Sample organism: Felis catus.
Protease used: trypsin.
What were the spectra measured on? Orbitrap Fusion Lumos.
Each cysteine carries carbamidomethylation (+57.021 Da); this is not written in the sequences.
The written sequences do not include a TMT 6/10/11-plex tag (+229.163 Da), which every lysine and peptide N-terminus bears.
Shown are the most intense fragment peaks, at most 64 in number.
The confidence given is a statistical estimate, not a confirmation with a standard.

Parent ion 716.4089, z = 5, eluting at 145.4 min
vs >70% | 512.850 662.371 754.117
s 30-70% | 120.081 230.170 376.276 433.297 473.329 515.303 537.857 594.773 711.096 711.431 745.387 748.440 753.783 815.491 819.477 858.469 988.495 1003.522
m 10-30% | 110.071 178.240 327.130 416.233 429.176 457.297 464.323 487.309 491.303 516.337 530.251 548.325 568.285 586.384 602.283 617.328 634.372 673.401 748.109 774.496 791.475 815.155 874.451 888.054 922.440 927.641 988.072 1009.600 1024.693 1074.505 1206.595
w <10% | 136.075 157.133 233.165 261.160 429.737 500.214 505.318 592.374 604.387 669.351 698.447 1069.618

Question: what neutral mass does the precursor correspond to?
3577.008 Da, where the mass equals 5 times (m/z − 1.00728).

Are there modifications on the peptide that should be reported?
None to report.

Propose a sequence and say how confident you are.
EGVFPDNFAIQINELDKDFPKPK
ID confidence: very strong

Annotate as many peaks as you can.
376.28 (y1); 473.33 (y2); 927.64 (y4); 464.32 (y4^2); 537.86 (y5^2); 516.34 (y7^3); 888.05 (y9^2); 592.37 (y9^3); 1009.60 (y11^2); 673.40 (y11^3); 711.10 (y12^3); 753.78 (y13^3); 791.48 (y14^3); 815.16 (y15^3); 416.23 (b2); 515.30 (b3); 662.37 (b4); 874.45 (b6); 988.50 (b7); 1206.60 (b9); 487.31 (a3); 634.37 (a4); 327.13 (PDN internal); 120.08 (imm. F); 230.17 (whole tag); 711.43 (y12^3+i); 754.12 (y13^3+i); 815.49 (y15^3+i)

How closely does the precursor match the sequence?
Theory gives m/z 716.4073; the error is then +2.2 ppm.

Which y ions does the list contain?
y1, y2, y4, y5, y7, y9, y11, y12, y13, y14 and y15.

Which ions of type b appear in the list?
b2, b3, b4, b6, b7 and b9.

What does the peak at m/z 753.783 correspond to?
For m/z 753.783, the assignment is y13^3: the last 13 residues (QINELDKDFPKPK), charge 3+.